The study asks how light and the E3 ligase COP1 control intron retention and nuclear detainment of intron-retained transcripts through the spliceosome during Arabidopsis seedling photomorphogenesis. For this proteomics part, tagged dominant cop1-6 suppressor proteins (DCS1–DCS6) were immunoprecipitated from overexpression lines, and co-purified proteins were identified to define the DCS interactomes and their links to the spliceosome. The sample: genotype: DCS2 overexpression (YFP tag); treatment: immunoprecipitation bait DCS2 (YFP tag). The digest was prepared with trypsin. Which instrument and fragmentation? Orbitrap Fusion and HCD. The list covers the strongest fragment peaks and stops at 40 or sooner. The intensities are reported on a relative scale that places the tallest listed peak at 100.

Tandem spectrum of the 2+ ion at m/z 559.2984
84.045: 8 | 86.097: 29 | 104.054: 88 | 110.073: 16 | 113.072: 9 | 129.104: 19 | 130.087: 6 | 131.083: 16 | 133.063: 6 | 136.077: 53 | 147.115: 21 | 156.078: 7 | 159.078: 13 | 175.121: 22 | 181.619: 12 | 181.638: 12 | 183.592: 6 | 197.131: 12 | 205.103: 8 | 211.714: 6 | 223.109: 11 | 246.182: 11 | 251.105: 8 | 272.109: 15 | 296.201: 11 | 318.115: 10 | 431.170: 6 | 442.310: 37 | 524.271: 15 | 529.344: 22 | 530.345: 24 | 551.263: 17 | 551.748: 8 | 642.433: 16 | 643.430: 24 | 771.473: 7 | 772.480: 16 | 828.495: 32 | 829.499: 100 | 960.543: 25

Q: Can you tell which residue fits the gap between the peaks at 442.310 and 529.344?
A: The two peaks differ by 87.034; this matches serine (S), residue mass 87.032.

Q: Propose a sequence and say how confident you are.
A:
  GTMGELSPVVK, probability 0.99

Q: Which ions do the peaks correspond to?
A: 104.054 = M immonium, 442.310 = y4, 828.495 = y8, 86.097 = L/I immonium, 529.344 = y5, 147.115 = y1, 129.104 = y1-18, 131.083 = a2, 642.433 = y6, 272.109 = b3-18, 159.078 = b2, 296.201 = int. PVV, 246.182 = y2, 318.115 = int. MGE, 84.045 = E-18 immonium, 771.473 = y7, 130.087 = y1-17

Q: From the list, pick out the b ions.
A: b2.

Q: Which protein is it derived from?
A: Branched-chain-amino-acid aminotransferase-like protein 1 (At3g05190, Q8W0Z7), residues 506 to 516; it is shared, with other genes numbering 5.

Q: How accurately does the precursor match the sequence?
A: The error is -2.4 ppm, given a calculated m/z of 559.2997.

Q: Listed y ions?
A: y1, y2, y4, y5, y6, y7 and y8.